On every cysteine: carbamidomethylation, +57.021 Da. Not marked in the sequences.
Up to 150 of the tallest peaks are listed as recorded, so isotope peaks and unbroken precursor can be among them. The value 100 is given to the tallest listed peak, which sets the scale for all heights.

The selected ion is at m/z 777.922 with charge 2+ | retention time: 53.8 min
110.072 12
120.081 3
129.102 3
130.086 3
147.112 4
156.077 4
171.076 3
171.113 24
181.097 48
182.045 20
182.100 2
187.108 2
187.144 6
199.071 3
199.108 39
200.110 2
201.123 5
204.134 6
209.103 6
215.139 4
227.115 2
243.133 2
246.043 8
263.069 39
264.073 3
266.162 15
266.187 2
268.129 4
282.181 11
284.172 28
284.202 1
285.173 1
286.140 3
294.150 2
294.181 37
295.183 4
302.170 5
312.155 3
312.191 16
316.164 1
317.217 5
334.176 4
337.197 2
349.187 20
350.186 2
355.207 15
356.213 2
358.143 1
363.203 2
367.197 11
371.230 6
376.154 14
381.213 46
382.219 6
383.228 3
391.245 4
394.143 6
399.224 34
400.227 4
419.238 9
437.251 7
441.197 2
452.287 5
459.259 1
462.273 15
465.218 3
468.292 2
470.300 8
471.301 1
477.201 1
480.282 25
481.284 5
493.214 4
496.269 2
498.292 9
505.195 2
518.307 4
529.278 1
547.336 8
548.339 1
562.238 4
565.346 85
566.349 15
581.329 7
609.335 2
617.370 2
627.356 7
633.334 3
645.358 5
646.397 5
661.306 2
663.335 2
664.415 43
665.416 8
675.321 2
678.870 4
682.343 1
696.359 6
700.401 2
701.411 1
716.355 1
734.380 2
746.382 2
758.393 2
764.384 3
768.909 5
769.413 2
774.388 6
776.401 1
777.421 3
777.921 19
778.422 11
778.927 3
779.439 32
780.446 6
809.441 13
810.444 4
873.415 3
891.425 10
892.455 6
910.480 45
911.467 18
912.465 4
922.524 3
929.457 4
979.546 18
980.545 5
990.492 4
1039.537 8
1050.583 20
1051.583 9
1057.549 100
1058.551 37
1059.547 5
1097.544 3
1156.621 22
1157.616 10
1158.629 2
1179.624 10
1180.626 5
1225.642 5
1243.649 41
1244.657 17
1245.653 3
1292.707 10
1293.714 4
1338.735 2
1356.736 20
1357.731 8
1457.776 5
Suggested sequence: PTLSVFMDVPLAHK - 0.99
Mods: none
Monoisotopic mass: 1553.8276 Da
Intensity explained: 70%
Bond coverage: 12 of 13
Stretches of unproven order: M7-D8
Annotation:
y9 1057.549
y5 565.346
b2-H2O 181.097
b4-H2O 381.213
y8 910.480
y6 664.415
y11 1243.649
b2 199.108
y9+i 1058.551
b3-H2O 294.181
b4 399.224
y2 284.172
b5-H2O 480.282
a2 171.113
y10 1156.621
y12 1356.736
precursor²⁺ 777.921
y11+i 1244.657
b3 312.191
y3 355.207
y5+i 566.349
y2-H2O 266.162
immonium H 110.072
precursor²⁺+i 778.422
int(PLA) 282.181
y10+i 1157.616
b8 891.425
b5 498.292
int(PLAH) 419.238
a5 470.300
y9-H2O 1039.537
y6+i 665.416
y12+i 1357.731
b6-H2O 627.356
int(FMD) 394.143
int(TL-CO) 187.144
int(AH) 209.103
b4-H2O+i 382.219
a4 371.230
precursor-H2O²⁺ 768.909
b6 645.358
y13 1457.776
b5-H2O+i 481.284
int(TLS) 302.170
int(LS) 201.123
y11-H2O 1225.642
y9+2i 1059.547
b4+i 400.227
y1 147.112
int(TL) 215.139
int(SVF) 334.176
b9 990.492
int(VFMD) 493.214
b3-H2O+i 295.183
y12²⁺ 678.870
y1-H2O 129.102
immonium F 120.081
y11+2i 1245.653
b8-H2O 873.415
int(SVFM) 465.218
precursor²⁺+2i 778.927
int(DVP) 312.155
y1-NH3 130.086
precursor-H2O²⁺+i 769.413
y3+i 356.213
y4 468.292
y12-H2O 1338.735
b2-H2O+i 182.100
b7-H2O 758.393
b2+i 200.110
int(SV) 187.108
y3-H2O 337.197
y10+2i 1158.629
y9²⁺ 529.278
a5+i 471.301
int(SVF-H2O) 316.164
y2+i 285.173

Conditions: Material from Homo sapiens was analysed. Digestion of the proteins employed trypsin. Fragmentation | HCD.